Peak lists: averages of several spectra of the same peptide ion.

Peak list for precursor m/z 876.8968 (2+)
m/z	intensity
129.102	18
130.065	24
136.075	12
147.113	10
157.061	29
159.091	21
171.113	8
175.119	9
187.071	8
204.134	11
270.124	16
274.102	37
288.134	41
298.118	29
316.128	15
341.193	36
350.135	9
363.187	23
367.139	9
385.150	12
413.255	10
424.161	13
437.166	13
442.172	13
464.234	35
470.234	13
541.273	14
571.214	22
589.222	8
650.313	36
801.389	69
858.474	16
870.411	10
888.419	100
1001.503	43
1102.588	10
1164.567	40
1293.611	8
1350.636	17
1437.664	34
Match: EWSGEYISPYAEHGK 0.99
PTMs: none; Intensity explained: 74%; Cleavages seen: 12 of 14; Protein match: Met repressor (metJ, P0A8U6); Protein positions: 3-17; Protein's organism: Escherichia coli; Residues the ladder does not order: E1-W2, P9-Y10
Identified fragments:
888.419 → y8
801.389 → y7
1001.503 → y9
288.134 → a2
1164.567 → y10
274.102 → internal SGE
341.193 → y3
1437.664 → y13
298.118 → b2-H2O
571.214 → b5-H2O
159.091 → W immonium
129.102 → y1-H2O
1350.636 → y12
316.128 → b2
541.273 → y5
470.234 → y4
442.172 → b4-H2O
437.166 → internal SGEY
136.075 → Y immonium
385.150 → b3-H2O
204.134 → y2
147.113 → y1
870.411 → y8-H2O
350.135 → internal GEY
187.071 → internal GE
589.222 → b5
1293.611 → y11

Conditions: Derived from Escherichia coli. Frag. method: HCD.